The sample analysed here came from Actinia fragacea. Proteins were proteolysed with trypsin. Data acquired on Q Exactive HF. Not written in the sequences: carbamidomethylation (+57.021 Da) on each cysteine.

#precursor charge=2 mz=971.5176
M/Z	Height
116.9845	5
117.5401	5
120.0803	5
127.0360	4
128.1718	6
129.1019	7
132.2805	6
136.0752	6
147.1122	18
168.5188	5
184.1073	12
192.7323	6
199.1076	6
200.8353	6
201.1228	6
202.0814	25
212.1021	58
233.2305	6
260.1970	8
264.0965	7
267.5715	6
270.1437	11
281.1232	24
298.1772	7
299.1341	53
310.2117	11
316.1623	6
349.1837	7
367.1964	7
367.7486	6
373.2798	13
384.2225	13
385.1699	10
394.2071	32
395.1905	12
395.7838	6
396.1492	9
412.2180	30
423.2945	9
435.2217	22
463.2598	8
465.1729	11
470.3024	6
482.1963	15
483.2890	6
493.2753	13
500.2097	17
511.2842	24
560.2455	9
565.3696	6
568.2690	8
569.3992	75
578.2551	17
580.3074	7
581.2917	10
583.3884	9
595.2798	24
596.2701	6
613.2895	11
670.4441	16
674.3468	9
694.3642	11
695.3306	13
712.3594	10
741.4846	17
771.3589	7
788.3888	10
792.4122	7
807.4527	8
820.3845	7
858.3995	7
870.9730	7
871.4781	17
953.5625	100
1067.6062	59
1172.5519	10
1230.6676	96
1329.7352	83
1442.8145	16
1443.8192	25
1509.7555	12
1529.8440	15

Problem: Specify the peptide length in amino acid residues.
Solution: 18 residues in total.

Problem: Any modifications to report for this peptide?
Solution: No, there is none to report.

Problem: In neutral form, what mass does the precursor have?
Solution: 1941.021 Da = 2 × (m/z − 1.00728).

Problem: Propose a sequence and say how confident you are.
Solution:
  SNPNSIVYNPDATPVLIK - 99%

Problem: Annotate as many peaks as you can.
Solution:
147.1122 → y1
260.1970 → y2
373.2798 → y3
569.3992 → y5
670.4441 → y6
741.4846 → y7
953.5625 → y9
1067.6062 → y10
1230.6676 → y11
1329.7352 → y12
1442.8145 → y13
1529.8440 → y14
870.9730 → y16 2+
202.0814 → b2
299.1341 → b3
500.2097 → b5
613.2895 → b6
712.3594 → b7
129.1019 → y1-H2O
281.1232 → b3-H2O
396.1492 → b4-NH3
482.1963 → b5-H2O
595.2798 → b6-H2O
596.2701 → b6-NH3
695.3306 → b7-NH3
858.3995 → b8-NH3
184.1073 → NP-CO internal
199.1076 → TP internal
201.1228 → SI internal
212.1021 → NP internal
270.1437 → ATP internal
298.1772 → TPV internal
310.2117 → PVL internal
385.1699 → PDAT internal
412.2180 → PNSI internal
423.2945 → PVLI internal
511.2842 → PNSIV internal
581.2917 → PDATPV internal
674.3468 → PNSIVY internal
136.0752 → imm(Y)
1443.8192 → y13 isotope

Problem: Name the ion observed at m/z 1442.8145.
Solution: The peak at m/z 1442.8145 is y13: the last 13 residues (IVYNPDATPVLIK), charge 1+.

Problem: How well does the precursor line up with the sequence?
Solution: Theoretical m/z = 971.5176, thus error = 0.0 ppm.

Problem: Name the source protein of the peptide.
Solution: Uncharacterized protein LOC116296565 (LOC116296565, A0A6P8I637, Actinia tenebrosa), residues 102 to 119.